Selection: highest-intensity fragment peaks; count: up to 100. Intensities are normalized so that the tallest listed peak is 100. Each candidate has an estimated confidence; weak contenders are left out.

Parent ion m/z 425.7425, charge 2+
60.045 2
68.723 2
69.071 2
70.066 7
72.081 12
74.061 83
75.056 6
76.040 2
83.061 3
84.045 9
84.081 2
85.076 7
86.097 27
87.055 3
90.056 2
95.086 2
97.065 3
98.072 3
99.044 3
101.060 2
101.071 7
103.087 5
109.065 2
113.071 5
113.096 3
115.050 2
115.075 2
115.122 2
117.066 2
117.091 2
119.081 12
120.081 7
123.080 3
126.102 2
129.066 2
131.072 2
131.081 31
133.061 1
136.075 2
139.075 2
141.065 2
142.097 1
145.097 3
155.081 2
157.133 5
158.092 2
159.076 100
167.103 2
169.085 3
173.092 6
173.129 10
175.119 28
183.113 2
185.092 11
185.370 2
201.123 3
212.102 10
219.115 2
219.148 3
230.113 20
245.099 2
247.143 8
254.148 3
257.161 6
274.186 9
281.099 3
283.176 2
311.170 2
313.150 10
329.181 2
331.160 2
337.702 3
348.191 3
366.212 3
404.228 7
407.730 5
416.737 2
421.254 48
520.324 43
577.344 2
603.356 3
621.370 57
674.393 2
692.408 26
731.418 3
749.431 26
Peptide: TGATVFVR
P(correct): 99%
Alternatives: nothing close
Elemental formula: C38H63N11O11
Calculated monoisotopic mass: 849.4709 Da
Error: -0.5 ppm
Explained intensity: 77%
Bonds covered: 7 of 7
From protein: MYND-type domain-containing protein (CHLRE_17g738950v5, A0A2K3CRL4)
Species: Chlamydomonas reinhardtii
Order not fixed by the main ion series: none
Fragment annotation: 159.076: b2, 74.061: a1, 621.370: y5, 421.254: y3, 520.324: y4, 131.081: a2, 175.119: y1, 749.431: y7, 692.408: y6, 230.113: b3, 72.081: V immonium, 313.150: b4-H2O, 212.102: b3-H2O, 173.129: int TV-CO, 274.186: y2, 247.143: int VF, 404.228: y3-NH3, 120.081: F immonium, 101.071: int GA-CO, 173.092: int AT, 257.161: y2-NH3, 337.702: y6-H2O²⁺, 201.123: int TV, 348.191: int TVF, 145.097: int AT-CO, 366.212: y7-H2O²⁺, 731.418: y7-H2O, 603.356: y5-H2O, 219.148: int VF-CO, 674.393: y6-H2O, 155.081: int AT-H2O, 331.160: b4, 158.092: y1-NH3, 129.066: int GA, 416.737: precursor-H2O²⁺, 329.181: int GATV, 183.113: int TV-H2O, 141.065: b2-H2O

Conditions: Organism(s): Chlamydomonas reinhardtii. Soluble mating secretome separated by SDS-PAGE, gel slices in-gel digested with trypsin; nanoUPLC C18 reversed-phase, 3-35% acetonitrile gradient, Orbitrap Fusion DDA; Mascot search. Recorded for this sample: material: soluble secretome of mating gametes; extract: SDS-PAGE gel slice, tryptic digest. The peptides come from proteins digested with trypsin. For these measurements the instrument was Orbitrap Fusion.